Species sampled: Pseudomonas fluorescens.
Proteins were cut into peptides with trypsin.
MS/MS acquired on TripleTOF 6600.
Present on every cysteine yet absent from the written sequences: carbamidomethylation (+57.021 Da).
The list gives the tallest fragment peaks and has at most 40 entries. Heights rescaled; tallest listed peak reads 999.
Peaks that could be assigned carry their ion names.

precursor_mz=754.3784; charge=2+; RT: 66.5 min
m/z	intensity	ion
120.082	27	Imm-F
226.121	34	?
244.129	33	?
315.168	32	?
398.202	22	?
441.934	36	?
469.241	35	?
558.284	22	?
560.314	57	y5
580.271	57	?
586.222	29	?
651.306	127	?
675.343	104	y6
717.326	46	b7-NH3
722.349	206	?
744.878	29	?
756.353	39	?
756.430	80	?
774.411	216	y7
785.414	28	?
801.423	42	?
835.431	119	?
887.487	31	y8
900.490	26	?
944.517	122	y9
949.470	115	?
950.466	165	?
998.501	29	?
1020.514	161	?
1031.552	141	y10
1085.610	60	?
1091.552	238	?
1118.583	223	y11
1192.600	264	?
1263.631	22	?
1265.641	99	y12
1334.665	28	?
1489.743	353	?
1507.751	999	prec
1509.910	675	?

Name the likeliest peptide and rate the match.
QNFSSGIVDTIGNR (99%)
Likely interfering peptide: ATAATAANLAAFEER (2+), giving b3 244.129, b4 315.168, b7 558.284, y4 580.271, y5 651.306, y6 722.349, b9 785.414, y7 835.431, y8 949.470, y9 1020.514, y10 1091.552, y11 1192.600, y12 1263.631, y13 1334.665